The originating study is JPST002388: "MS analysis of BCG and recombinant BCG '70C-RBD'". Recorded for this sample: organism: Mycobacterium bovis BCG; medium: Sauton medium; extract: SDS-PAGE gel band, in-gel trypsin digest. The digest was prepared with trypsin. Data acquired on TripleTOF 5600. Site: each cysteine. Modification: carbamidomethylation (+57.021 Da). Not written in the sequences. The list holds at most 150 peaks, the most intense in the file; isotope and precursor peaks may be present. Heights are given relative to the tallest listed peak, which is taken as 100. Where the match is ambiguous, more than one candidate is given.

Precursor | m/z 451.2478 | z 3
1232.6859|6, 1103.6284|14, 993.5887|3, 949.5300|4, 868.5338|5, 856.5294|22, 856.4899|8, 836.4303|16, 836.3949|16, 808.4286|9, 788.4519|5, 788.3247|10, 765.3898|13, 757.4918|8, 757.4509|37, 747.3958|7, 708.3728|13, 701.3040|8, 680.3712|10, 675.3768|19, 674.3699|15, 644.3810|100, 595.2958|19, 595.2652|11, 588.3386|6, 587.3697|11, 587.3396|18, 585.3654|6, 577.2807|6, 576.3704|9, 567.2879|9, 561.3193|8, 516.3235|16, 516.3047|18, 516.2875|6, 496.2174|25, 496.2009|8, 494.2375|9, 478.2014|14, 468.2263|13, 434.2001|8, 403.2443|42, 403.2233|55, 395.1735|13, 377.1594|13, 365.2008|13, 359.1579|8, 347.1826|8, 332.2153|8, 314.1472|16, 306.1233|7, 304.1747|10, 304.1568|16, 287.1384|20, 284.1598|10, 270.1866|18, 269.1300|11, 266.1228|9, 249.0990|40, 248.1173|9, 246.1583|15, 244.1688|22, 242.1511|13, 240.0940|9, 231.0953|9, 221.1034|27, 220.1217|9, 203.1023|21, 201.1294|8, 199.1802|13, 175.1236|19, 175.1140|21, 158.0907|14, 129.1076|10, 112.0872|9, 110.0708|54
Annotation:
ion	m/z
y1	175.1236
y2	304.1568
y3	403.2233
y4	516.3047
y5	587.3396
y6	644.3810
y7	757.4509
y8	856.5294
y9	993.5887
y10^2	561.3193
b2	231.0953
b3	359.1579
b4	496.2174
b5	595.2958
b6	708.3728
b7	765.3898
b8	836.4303
b9	949.5300
y1-NH3	158.0907
y2-NH3	287.1384
y10-H2O	1103.6284
y11-H2O	1232.6859
b4-H2O	478.2014
b4-NH3^2	240.0940
b5-H2O	577.2807
b7-H2O	747.3958
b10-NH3^2	516.2875
a2	203.1023
a4	468.2263
a5	567.2879
a6	680.3712
a8	808.4286
internal LGA	242.1511
internal QH	266.1228
internal VLG	270.1866
internal QHV	365.2008
internal EQH-H2O	377.1594
internal EQH	395.1735
internal EQHV	494.2375
imm(H)	110.0708
imm(R-NH3)	112.0872
y5+i	588.3386
Peptide: TEQHVLGAIVER
Assignment confidence: very strong
Other candidates: nothing close
Matched intensity: 62%
Bonds covered: 10 of 11
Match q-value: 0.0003
Precursor neutral mass: 1350.722 Da
Stretches of unproven order: T1-E2